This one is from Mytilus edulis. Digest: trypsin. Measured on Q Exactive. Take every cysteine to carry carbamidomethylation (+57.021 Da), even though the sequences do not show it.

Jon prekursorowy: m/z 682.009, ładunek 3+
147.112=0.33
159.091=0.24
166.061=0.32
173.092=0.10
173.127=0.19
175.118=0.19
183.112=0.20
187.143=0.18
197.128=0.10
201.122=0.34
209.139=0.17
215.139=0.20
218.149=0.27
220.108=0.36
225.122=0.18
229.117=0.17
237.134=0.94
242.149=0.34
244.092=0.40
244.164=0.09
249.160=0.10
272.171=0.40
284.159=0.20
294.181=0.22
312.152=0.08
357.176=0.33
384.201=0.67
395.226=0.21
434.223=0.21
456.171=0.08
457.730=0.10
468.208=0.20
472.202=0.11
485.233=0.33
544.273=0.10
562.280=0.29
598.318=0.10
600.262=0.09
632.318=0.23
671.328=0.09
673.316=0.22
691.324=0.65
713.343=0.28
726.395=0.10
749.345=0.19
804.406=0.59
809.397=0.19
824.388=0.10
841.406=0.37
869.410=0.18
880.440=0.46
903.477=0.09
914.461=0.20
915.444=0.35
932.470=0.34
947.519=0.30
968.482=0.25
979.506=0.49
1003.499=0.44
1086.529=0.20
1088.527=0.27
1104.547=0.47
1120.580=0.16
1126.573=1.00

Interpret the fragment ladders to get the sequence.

The precursor at m/z 682.009 with charge 3+ has a neutral mass of 2043.005 Da.

y ions in order from the C-terminus, measured from water plus a proton (19.018):
y1 147.112: +128.094 = K
y2 218.149: +71.037 = A
y4 434.223: +216.074 = a gap consistent with D + T, or E + S
y5 562.280: +128.057 = Q
y6 691.324: +129.044 = E
y7 804.406: +113.082 = L/I
y8 932.470: +128.064 = Q
y9 1003.499: +71.029 = A
y10 1104.547: +101.048 = T
What remains between the final y ion and the whole peptide (MH+)? 939.47 = an unread stretch

b ions read from the N-terminal end; the starting point is a proton (1.007):
b2 242.149: +241.142 = a gap consistent with L/I + Q
b4 485.233: +243.084 = a gap consistent with D + Q, or E + N, or G + W
b5 598.318: +113.085 = L/I
b6 713.343: +115.025 = D
b7 841.406: +128.063 = Q

Across the two ladders, b 841.406 to the complement of y 1104.547: 99.07 = V

Reading, N- to C-terminus: <241.142><243.084>LDQVTAQLEQ<216.074>AK (unresolved stretches are given as masses). Mass does not tell L from I, so L stands for either.

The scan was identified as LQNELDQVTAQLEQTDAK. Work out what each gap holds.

241.142: LQ, 241.143 by calculation
243.084: NE, 243.086 by calculation
216.074: TD, 216.075 by calculation
The peptide's calculated mass is 2043.012 Da.

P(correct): 99%
Peak labels:
147.112  y1
218.149  y2
434.223  y4
562.280  y5
691.324  y6
804.406  y7
932.470  y8
1003.499  y9
1104.547  y10
242.149  b2
485.233  b4
598.318  b5
713.343  b6
841.406  b7
201.122  y2-NH3
544.273  y5-H2O
673.316  y6-H2O
914.461  y8-H2O
915.444  y8-NH3
457.730  y8-H2O(2+)
1086.529  y10-H2O
225.122  b2-NH3
468.208  b4-NH3
173.092  int TA
229.117  int LD
244.092  int NE
357.176  int NEL
472.202  int NELD